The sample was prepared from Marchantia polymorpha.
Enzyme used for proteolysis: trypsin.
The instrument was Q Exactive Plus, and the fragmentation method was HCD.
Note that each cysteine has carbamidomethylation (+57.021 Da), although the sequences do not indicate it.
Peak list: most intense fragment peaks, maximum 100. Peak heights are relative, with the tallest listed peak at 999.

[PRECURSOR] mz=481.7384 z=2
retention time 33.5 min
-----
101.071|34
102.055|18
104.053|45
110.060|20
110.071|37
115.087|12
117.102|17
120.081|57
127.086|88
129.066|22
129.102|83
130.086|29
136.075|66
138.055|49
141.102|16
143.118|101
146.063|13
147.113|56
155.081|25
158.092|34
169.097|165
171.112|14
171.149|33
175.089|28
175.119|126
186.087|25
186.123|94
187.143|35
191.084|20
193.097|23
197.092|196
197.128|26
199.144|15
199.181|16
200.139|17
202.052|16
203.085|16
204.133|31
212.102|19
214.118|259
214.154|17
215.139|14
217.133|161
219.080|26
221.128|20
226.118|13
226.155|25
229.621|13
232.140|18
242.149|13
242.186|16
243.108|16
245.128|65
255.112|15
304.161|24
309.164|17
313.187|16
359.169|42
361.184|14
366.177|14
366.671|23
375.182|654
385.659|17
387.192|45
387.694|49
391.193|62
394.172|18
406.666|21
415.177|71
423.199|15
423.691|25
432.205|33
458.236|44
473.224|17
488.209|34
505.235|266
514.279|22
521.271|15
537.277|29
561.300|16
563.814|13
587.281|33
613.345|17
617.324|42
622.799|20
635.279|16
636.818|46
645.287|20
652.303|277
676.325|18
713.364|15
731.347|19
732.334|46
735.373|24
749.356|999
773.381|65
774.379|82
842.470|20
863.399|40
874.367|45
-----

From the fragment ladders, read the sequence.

A neutral mass of 961.462 Da follows from the precursor at m/z 481.7384 with charge 2+.

The y-ion series, read from the C-terminus, with a start of 19.018 (water plus a proton):
y1 175.119: +156.101 = R
y2 304.161: +129.042 = E
y3 391.193: +87.032 = S
y4 505.235: +114.042 = N
y5 652.303: +147.068 = F
y6 749.356: +97.053 = P
y7 863.399: +114.043 = N
MH+ exceeds the last y ion by 99.07, corresponding to V

b series, read from the N-terminus, beginning at a proton (1.007):
b2 214.118: +213.111 = tentatively G + R, or N + V, order unknown
b4 458.236: +244.118 = tentatively F + P, or L/I + M, order unknown

The spectrum matches VNPFNSER, whose calculated mass is 961.462 Da.

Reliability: 0.99
Fragment matches: 102.055: immonium E, 120.081: immonium F, 158.092: y1-NH3, 175.119: y1, 186.123: a2, 197.092: b2-NH3, 212.102: NP internal, 214.118: b2, 217.133: PF-CO internal, 245.128: PF internal, 304.161: y2, 359.169: NPF internal, 366.177: y6-H2O^2+, 366.671: y6-NH3^2+, 375.182: y6^2+, 391.193: y3, 423.199: y7-H2O^2+, 423.691: y7-NH3^2+, 432.205: y7^2+, 458.236: b4, 473.224: precursor-NH3^2+, 488.209: y4-NH3, 505.235: y4, 635.279: y5-NH3, 652.303: y5, 731.347: y6-H2O, 732.334: y6-NH3, 749.356: y6, 863.399: y7
Looks chimeric with: QLAGQGIPDEERK (3+, m/z 480.92): 147.113: y1, 242.149: b2, 313.187: b3, 561.300: y4, 676.325: y5, 773.381: y6